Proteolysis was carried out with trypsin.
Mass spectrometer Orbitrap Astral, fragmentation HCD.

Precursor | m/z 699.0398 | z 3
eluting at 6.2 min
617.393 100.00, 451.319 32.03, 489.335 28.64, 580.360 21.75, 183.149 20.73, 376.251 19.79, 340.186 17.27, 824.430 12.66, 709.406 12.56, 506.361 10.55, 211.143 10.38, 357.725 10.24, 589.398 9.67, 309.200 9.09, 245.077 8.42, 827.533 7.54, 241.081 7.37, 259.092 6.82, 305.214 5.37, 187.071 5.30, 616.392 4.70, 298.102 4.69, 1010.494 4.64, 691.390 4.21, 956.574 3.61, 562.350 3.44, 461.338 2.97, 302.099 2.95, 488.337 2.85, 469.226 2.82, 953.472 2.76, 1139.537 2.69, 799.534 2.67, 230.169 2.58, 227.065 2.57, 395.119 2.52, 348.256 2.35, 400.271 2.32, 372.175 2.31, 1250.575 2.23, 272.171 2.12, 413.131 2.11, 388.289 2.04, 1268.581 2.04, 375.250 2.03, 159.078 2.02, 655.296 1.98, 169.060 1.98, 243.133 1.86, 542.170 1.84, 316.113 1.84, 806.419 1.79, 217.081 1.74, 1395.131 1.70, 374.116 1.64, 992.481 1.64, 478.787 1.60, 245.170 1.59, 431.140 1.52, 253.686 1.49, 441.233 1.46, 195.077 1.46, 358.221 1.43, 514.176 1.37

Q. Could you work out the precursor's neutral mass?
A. The m/z less the proton mass (1.00728), all multiplied by 3, is 2094.098 Da.

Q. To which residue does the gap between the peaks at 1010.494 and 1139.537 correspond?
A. They sit 129.043 apart, and that matches glutamate (E) (residue mass 129.043).

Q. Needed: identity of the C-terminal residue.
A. Lysine (K)

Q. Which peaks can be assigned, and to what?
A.
451.319	y1 +K[TMTpro]
580.360	y2 +E
709.406	y3 +E
824.430	y4 +D
953.472	y5 +E
1010.494	y6 +G
1139.537	y7 +E
1268.581	y8 +E
376.251	b1 +[TMTpro]-A
489.335	b2 +L
617.393	b3 +Q
827.533	b5 +PL
956.574	b6 +E
562.350	y2-H2O
691.390	y3-H2O
806.419	y4-H2O
992.481	y6-H2O
1250.575	y8-H2O
348.256	a1
461.338	a2
589.398	a3
799.534	a5
159.078	int EG-CO
169.060	int EG-H2O
183.149	int PL-CO
187.071	int EG
211.143	int PL
217.081	int ED-CO
227.065	int ED-H2O
241.081	int EE-H2O
243.133	int LE
245.077	int ED
259.092	int EE
298.102	int EEG-H2O
302.099	int GED
316.113	int EEG
340.186	int PLE
372.175	int LEE
374.116	int EDE
431.140	int EGED
469.226	int PLEE
655.296	int PLEEGE
305.214	intact tag

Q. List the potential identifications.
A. {"[TMTpro]-ALQPLEEGEDEEK[TMTpro]": "high"}

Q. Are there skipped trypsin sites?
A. There are none.